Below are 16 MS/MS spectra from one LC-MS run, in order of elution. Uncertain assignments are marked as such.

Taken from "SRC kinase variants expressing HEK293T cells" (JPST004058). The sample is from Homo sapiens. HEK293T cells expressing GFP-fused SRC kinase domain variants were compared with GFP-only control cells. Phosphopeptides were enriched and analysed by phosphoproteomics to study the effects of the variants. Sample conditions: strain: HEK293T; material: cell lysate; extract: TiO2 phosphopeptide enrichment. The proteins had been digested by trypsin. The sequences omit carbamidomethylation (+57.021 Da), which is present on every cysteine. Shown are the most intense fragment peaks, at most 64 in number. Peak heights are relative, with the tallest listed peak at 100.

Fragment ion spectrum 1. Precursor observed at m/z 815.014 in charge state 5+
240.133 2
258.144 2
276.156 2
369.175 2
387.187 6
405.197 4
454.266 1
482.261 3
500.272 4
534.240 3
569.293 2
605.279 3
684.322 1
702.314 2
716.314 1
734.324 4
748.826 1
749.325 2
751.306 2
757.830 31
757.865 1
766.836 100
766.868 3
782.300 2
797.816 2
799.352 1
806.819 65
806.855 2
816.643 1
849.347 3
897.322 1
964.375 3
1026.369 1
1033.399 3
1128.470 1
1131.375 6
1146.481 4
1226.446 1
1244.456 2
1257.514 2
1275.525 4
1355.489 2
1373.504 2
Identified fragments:
258.144: y2-H2O+
276.156: y2+
387.187: y3-H2O+
405.197: y3+
534.240: y4+
605.279: y5+
Candidates:
1) KIEVPSEIEVPREALEPSVPLMVSLEIS[+79.9663]LEAAEEEK isolated at M+1 (35%)
2) KIEVPSEIEVPREALEPSVPLMVS[+79.9663]LEISLEAAEEEK isolated at M+1 (10%)
3) KIEVPSEIEVPREALEPS[+79.9663]VPLMVSLEISLEAAEEEK isolated at M+1 (10%)
Same sequence; the site is what is uncertain.
Precursor neutral mass: 4070.034 Da (M+1 peak)

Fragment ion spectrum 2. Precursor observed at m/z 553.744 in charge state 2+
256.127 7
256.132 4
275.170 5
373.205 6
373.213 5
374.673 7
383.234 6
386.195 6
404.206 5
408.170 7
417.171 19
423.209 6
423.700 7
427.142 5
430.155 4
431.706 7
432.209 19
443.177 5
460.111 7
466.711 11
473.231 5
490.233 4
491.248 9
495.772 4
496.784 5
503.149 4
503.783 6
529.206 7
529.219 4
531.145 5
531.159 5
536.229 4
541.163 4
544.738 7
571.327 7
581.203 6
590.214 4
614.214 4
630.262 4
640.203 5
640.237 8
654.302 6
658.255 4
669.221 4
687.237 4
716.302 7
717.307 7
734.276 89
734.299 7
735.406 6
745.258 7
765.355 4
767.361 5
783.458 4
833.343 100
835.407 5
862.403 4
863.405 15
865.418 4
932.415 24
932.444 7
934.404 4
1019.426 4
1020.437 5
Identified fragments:
256.127: b3-H2O+
275.170: y3+
373.205: b4+
404.206: y4+
408.170: y7-H2O++
417.171: y7++
460.111: internal-Y[+79.9663]SE
466.711: y8++
473.231: y5-H2O+
491.248: y5+
529.206: internal-SVVY[+79.9663]
531.145: internal-Y[+79.9663]SEA
544.738: prec-H2O++
734.276: y6+
833.343: y7+
932.415: y8+
1019.426: y9+
Candidates:
1) SSVVY[+79.9663]SEAGK (99%)
Mods: phosphorylation on Y5 | Calculated mass: 1105.4693 Da | Share of listed intensity explained: 54% | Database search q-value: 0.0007 | Source protein: Nuclear receptor corepressor 1 (NCOR1, O75376) | Species: Homo sapiens | Precursor neutral mass: 1105.473 Da | Order not shown by the fragments: A8-K10

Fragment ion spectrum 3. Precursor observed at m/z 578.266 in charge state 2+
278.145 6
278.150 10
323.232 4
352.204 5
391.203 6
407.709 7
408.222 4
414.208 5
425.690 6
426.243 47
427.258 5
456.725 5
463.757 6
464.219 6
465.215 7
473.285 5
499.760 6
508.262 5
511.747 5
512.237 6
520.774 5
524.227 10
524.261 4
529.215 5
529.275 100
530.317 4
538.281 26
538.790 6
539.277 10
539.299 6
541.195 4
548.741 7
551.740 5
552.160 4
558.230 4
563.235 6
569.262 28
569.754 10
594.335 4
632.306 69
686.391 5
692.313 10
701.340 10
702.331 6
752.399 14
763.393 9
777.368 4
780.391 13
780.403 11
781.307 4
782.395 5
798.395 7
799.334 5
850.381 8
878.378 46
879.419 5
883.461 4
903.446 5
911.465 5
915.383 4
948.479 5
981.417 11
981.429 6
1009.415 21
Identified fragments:
278.150: y2+
407.709: y8-H3PO4++
426.243: b4-H3PO4+
464.219: y4+
524.227: b4+
529.275: prec-H3PO4++
569.262: prec-H2O++
569.754: prec-NH3++
594.335: b6-H3PO4+
632.306: y6+
692.313: b6+
701.340: y7-H3PO4+
780.403: b8-H3PO4+
781.307: y7-H2O+
850.381: a8+
878.378: b8+
981.417: a9+
1009.415: b9+
Candidates:
1) SRLS[+79.9663]PAGEMK (30%)
Precursor neutral mass: 1154.517 Da

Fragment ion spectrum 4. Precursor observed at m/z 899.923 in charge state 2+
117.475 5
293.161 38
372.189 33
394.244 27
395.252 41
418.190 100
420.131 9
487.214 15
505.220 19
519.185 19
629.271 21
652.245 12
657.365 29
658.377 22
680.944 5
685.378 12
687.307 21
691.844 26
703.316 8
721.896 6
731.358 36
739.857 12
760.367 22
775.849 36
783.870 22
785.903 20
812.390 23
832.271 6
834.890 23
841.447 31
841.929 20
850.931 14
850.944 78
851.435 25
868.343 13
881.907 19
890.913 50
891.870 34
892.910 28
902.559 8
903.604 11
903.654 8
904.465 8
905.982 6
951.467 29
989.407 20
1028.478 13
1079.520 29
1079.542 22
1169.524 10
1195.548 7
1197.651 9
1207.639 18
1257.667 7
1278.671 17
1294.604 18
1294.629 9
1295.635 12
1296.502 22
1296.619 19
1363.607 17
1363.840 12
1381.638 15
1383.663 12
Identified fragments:
394.244: b4+
418.190: y4+
487.214: y5-H2O+
505.220: y5+
657.365: b7-H3PO4+
739.857: b14++
850.931: prec-H3PO4++
851.435: prec-H3PO4++ isotope
890.913: prec-H2O++
951.467: b9+
1079.520: b10+
1294.629: b12+
1295.635: b12+ isotope
1381.638: b13+
Candidates:
1) KPPAPPS[+79.9663]PVQSQSPSTN (85%)
Mods: phosphorylation on S7 | Calculated mass: 1797.8298 Da | Share of listed intensity explained: 29% | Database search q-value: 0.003 | Source protein: Serine/arginine repetitive matrix protein 1 (SRRM1, Q8IYB3) | Species: Homo sapiens | Precursor neutral mass: 1797.831 Da | Order not shown by the fragments: K1-A4, P5-V9, S11-Q12, S15-N17

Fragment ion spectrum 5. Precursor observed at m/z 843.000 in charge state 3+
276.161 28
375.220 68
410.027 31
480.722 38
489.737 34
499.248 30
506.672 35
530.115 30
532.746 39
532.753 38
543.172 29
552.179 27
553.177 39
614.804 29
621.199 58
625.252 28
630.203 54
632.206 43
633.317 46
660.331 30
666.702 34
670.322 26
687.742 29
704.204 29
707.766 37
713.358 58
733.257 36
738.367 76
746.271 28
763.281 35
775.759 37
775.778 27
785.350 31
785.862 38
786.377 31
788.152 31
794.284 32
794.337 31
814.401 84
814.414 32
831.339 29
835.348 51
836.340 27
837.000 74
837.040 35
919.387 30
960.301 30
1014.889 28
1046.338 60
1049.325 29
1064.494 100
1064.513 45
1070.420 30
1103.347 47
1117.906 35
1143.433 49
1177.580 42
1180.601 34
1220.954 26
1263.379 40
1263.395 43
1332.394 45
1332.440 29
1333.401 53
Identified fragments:
375.220: y3+
480.722: y8-NH3++
532.753: y9++
713.358: y6+
814.401: y7+
837.000: prec-H2O+++
1014.889: y17++
1064.494: y9+
1103.347: b10+
1117.906: b20-NH3++
1143.433: y19++
1177.580: y10+
1263.379: b11+
1332.394: b12-H2O+
1333.401: b12-H2O+ isotope
Candidates:
1) PGSQEGCY[+79.9663]SGCSLSYTNSHVEK (90%)
Mods: phosphorylation on Y8 | Calculated mass: 2525.9829 Da | Share of listed intensity explained: 32% | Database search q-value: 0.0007 | Source protein: Afadin- and alpha-actinin-binding protein (SSX2IP, Q9Y2D8) | Species: Homo sapiens | Precursor neutral mass: 2525.978 Da | Order not shown by the fragments: P1-S3, Q4-E5, G6-G10, S14-Y15, N17-H19, V20-K22

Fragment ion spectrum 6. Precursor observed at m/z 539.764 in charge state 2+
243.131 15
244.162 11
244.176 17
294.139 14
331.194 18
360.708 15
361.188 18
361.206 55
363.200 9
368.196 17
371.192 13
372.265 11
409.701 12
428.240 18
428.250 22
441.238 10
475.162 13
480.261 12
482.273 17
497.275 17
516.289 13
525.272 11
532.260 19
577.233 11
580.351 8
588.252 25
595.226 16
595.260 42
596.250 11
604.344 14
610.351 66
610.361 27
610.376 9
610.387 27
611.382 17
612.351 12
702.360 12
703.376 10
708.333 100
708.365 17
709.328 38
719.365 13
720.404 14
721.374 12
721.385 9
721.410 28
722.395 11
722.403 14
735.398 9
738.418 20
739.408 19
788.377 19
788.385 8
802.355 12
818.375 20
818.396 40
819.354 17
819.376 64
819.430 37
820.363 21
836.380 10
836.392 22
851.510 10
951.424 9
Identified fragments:
243.131: b2+
244.162: y2+
331.194: y3+
371.192: b3+
409.701: y7-H2O++
428.250: y4+
497.275: y5-H3PO4+
577.233: y5-H2O+
595.260: y5+
610.351: y6-H3PO4+
708.333: y6+
738.418: y7-H3PO4+
818.375: y7-H2O+
819.354: y7-NH3+
836.392: y7+
851.510: y8-H3PO4+
Candidates:
1) EIQIS[+79.9663]PSPK (99%)
Mods: phosphorylation on S5 | Calculated mass: 1077.5107 Da | Share of listed intensity explained: 33% | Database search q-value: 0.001 | Source protein: F-BAR and double SH3 domains protein 2 (FCHSD2, O94868) | Species: Homo sapiens | Precursor neutral mass: 1077.513 Da | Order not shown by the fragments: E1-I2, P8-K9

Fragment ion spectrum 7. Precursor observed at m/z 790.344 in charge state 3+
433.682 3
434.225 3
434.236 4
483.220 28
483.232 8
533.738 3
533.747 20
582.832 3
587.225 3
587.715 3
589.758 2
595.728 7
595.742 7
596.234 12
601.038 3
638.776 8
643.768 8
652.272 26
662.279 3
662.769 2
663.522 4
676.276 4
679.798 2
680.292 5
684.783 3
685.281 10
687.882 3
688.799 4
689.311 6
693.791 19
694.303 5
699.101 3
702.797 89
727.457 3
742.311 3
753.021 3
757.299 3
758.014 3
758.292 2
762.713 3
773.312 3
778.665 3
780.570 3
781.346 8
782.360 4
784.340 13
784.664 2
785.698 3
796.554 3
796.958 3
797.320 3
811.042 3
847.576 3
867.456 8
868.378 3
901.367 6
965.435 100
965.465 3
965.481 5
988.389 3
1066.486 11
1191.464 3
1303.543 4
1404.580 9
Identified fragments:
434.236: y9-H3PO4++
483.220: y9++
533.747: y10++
587.225: b10-NH3++
595.728: b10++
643.768: b11-NH3++
652.272: b11++
693.791: b12-H2O++
702.797: b12++
742.311: b13-H2O++
773.312: b6+
781.346: y7+
784.340: prec-H2O+++
784.664: prec-NH3+++
867.456: y9-H3PO4+
868.378: y8+
901.367: b7+
965.435: y9+
988.389: b8+
1066.486: y10+
1303.543: b11+
1404.580: b12+
Candidates:
1) DNEEREQSSDLTPSGDVS[+79.9663]PVK (90%)
Mods: phosphorylation on S18 | Calculated mass: 2368.0068 Da | Share of listed intensity explained: 70% | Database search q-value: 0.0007 | Source protein: Microprocessor complex subunit DGCR8 (DGCR8, Q8WYQ5) | Species: Homo sapiens | Precursor neutral mass: 2368.010 Da | Order not shown by the fragments: D1-E6, S9-D10, G15-K21

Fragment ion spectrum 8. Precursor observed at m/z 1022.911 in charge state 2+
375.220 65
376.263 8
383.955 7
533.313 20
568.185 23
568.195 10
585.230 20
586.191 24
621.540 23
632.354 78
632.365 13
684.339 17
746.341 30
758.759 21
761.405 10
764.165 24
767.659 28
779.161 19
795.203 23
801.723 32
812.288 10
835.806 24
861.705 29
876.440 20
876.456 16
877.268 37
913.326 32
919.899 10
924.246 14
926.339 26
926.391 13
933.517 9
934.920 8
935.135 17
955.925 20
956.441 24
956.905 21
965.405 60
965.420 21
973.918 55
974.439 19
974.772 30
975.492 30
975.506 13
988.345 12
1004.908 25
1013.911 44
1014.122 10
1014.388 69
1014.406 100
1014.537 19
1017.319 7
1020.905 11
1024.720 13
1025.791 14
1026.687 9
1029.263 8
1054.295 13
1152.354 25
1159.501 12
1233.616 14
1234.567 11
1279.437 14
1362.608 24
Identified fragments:
375.220: y3+
632.365: y6+
746.341: y13++
761.405: y7+
795.203: b6-NH3+
876.440: y8+
924.246: b7-NH3+
973.918: prec-H3PO4++
975.506: y9+
1013.911: prec-H2O++
1014.388: prec-NH3++
1014.406: prec-H2O++ isotope
1152.354: b9-NH3+
1362.608: y12+
Candidates:
1) QEES[+79.9663]EEEEVDETGVEVK (80%)
Precursor neutral mass: 2043.807 Da

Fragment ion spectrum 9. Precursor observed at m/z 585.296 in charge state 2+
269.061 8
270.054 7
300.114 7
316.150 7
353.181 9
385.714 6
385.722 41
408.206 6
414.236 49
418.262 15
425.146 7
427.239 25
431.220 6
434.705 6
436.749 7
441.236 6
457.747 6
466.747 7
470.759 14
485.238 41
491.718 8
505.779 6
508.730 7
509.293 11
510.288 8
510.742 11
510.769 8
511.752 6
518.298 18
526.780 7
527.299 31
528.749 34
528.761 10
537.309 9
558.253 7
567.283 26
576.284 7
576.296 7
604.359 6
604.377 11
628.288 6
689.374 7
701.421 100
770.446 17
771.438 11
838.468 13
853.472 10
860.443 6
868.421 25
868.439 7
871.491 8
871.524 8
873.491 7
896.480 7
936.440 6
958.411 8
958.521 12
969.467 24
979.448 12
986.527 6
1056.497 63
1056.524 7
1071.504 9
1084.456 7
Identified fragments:
385.722: y8-H3PO4++
418.262: y4+
434.705: y8++
485.238: y9++
528.749: y10++
576.284: prec-H2O++
604.359: y6+
701.421: y7+
770.446: y8-H3PO4+
838.468: b9-H3PO4+
868.421: y8+
871.491: y9-H3PO4+
936.440: b9+
958.521: y10-H3PO4+
969.467: y9+
1056.497: y10+
Candidates:
1) ISTS[+79.9663]PSVALSK (99%)
Mods: phosphorylation on S4 | Calculated mass: 1168.5741 Da | Share of listed intensity explained: 46% | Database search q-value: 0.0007 | Source protein: BCL-6 corepressor (BCOR, Q6W2J9) | Species: Homo sapiens | Precursor neutral mass: 1168.577 Da | Order not shown by the fragments: S6-V7, A8-L9, S10-K11

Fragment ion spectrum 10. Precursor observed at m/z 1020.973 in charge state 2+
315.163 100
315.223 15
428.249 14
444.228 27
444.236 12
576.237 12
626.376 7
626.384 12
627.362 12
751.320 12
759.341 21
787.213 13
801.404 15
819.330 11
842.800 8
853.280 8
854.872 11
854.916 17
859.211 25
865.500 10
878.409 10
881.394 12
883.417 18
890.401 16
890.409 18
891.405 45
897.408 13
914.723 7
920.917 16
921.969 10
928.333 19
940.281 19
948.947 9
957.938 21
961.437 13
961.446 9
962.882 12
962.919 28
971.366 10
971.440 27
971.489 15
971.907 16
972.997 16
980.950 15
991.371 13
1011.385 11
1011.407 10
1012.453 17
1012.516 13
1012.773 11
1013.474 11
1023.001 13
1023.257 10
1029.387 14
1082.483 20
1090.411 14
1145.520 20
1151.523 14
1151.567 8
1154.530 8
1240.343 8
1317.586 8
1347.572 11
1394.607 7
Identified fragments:
315.163: y3+
428.249: y4+
444.228: b4+
576.237: internal-PS[+79.9663]PTL
854.872: b16-H2O++
878.409: b8-H2O+
890.401: y8+
920.917: y17++
961.437: y9+
1012.453: prec-NH3++
1145.520: y11+
1151.523: b11+
1317.586: b13-H3PO4+
Candidates:
1) EASRPPEEPSAPS[+79.9663]PTLPAQ (65%)
Precursor neutral mass: 2039.931 Da

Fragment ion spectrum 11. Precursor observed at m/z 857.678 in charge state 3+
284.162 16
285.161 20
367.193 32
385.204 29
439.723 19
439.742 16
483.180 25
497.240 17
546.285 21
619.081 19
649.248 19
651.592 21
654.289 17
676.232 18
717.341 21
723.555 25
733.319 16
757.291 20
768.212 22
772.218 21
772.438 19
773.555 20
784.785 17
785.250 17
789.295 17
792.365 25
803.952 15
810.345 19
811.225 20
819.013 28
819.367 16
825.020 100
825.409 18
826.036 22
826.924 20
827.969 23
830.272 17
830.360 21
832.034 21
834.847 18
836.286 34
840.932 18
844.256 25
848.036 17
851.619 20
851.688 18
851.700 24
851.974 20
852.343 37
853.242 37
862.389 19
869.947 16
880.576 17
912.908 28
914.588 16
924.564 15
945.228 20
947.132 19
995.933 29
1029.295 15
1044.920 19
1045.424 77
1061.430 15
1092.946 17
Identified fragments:
284.162: b3-H2O+
385.204: b4-H3PO4+
439.723: y7++
483.180: b4+
497.240: y8++
649.248: b6-H3PO4+
757.291: y18+++
825.020: prec-H3PO4+++
851.688: prec-H2O+++
912.908: y15++
995.933: y17-H3PO4++
1044.920: y17++
Candidates:
1) LSTT[+79.9663]PS[+79.9663]PTSS[+79.9663]LHEDGVEDFRR (15%)
2) LSTT[+79.9663]PS[+79.9663]PTS[+79.9663]SLHEDGVEDFRR (10%)
3) LS[+79.9663]TTPS[+79.9663]PTSS[+79.9663]LHEDGVEDFRR (10%)
4) LS[+79.9663]TTPS[+79.9663]PTS[+79.9663]SLHEDGVEDFRR (10%)
Same sequence; the site is what is uncertain.
Precursor neutral mass: 2570.012 Da

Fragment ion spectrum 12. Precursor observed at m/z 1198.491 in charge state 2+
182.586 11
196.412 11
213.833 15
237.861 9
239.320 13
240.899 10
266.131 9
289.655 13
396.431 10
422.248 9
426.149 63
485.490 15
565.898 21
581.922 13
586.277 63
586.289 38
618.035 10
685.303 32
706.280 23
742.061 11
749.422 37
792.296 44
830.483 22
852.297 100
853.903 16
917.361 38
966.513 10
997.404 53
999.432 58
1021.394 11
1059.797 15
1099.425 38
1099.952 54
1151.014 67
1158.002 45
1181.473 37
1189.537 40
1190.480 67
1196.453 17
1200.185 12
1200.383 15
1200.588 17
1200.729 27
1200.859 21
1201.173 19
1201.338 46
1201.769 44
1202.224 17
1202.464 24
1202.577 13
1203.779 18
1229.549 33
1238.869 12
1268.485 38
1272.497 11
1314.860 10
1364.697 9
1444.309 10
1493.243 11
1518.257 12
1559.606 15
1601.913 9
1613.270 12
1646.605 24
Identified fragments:
586.289: b6+
999.432: y8+
1559.606: y12+
1646.605: y13+
Candidates:
1) TPQASTYSY[+79.9663]ETSDLCYTAEK isolated at M+1 (20%)
2) TPQASTYSYETSDLCY[+79.9663]TAEK isolated at M+1 (10%)
Same sequence; the site is what is uncertain.
Precursor neutral mass: 2394.967 Da (M+1 peak)

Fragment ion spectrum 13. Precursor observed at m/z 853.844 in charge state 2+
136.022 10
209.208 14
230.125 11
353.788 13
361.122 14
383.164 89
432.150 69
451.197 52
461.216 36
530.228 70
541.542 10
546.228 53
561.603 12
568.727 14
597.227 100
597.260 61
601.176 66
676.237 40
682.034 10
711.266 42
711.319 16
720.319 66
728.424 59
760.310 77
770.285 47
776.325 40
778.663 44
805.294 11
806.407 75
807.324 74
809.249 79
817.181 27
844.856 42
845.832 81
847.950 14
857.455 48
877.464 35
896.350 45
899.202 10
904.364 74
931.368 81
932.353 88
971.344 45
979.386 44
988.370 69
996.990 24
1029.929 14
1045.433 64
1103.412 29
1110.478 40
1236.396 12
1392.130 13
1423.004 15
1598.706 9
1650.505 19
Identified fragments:
383.164: internal-PGGGN
451.197: y5+
597.227: b6+
711.266: b7+
776.325: y10+
931.368: b9+
971.344: b10-NH3+
979.386: y12-NH3+
988.370: b10+
Candidates:
1) GFGDGYNGYGGGPGGGNFG (70%)
Precursor neutral mass: 1705.673 Da

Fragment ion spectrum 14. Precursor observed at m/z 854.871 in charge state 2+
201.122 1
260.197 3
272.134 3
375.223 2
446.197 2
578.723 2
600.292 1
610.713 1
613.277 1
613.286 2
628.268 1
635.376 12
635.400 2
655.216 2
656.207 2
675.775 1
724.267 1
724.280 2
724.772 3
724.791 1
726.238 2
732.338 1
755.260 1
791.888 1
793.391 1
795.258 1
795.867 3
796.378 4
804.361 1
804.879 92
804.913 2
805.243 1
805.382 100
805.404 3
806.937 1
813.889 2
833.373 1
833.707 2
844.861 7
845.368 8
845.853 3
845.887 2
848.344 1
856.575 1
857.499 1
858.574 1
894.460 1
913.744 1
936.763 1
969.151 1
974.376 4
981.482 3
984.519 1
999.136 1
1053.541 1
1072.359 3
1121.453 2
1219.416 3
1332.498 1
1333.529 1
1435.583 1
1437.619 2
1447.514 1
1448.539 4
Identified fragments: none made
Candidates: unidentified
Precursor neutral mass: 1707.727 Da

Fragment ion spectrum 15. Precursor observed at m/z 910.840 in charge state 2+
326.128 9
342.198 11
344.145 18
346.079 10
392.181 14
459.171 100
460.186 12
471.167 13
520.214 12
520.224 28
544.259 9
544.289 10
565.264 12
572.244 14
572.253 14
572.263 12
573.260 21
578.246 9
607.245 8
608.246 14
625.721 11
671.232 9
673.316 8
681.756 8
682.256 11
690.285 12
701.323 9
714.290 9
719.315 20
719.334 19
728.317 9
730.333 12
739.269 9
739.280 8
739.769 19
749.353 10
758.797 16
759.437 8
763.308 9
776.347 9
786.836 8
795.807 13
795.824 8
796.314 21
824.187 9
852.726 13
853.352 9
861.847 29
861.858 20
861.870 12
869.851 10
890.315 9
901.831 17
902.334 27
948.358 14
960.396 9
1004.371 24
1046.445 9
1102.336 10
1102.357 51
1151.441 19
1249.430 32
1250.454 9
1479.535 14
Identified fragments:
326.128: b3-H2O+
344.145: b3+
459.171: b4+
520.224: y4+
544.259: a5+
572.253: b5+
681.756: y11++
682.256: y11++ isotope
690.285: y12-H3PO4++
701.323: b6-H2O+
719.315: b6+
739.269: y12++
763.308: y6+
776.347: b7+
795.807: y13++
796.314: y13++ isotope
861.847: prec-H3PO4++
901.831: prec-H2O++
902.334: prec-NH3++
960.396: b9-H3PO4+
1004.371: y9-H3PO4+
1102.357: y9+
1151.441: y10-H3PO4+
1249.430: y10+
Candidates:
1) DDIDLFGS[+79.9663]DNEEEDK (99%)
Mods: phosphorylation on S8 | Calculated mass: 1819.6673 Da | Share of listed intensity explained: 52% | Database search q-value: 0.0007 | Source protein: Elongation factor 1-delta (EEF1D, P29692) | Species: Homo sapiens | Precursor neutral mass: 1819.665 Da | Order not shown by the fragments: S8-D9, N10-E11, E12-K15

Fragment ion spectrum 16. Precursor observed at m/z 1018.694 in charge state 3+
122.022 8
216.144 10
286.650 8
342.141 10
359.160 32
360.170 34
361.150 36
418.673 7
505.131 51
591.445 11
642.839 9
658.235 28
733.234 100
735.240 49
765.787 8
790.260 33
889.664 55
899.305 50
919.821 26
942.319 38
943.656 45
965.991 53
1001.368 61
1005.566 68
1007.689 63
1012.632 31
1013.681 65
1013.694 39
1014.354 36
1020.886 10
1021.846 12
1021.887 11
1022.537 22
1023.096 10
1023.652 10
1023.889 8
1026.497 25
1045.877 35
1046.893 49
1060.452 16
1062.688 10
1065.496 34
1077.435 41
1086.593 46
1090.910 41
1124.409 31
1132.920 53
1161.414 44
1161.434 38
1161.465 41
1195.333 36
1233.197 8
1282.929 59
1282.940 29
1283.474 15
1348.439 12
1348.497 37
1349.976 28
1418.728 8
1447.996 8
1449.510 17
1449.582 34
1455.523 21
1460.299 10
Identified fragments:
359.160: b4+
733.234: b6+
790.260: b7+
1045.877: y14++
1124.409: y16-NH3++
1132.920: y16++
1161.434: y17++
1282.940: y18++
1348.439: y19++
Candidates:
1) SAAEMY[+79.9663]GSSFDLDYDFQRDY[+79.9663]Y[+79.9663]DR (25%)
2) SAAEMY[+79.9663]GSSFDLDY[+79.9663]DFQRDYY[+79.9663]DR (15%)
3) SAAEMY[+79.9663]GSSFDLDY[+79.9663]DFQRDY[+79.9663]YDR (15%)
Same sequence; the site is what is uncertain.
Precursor neutral mass: 3053.060 Da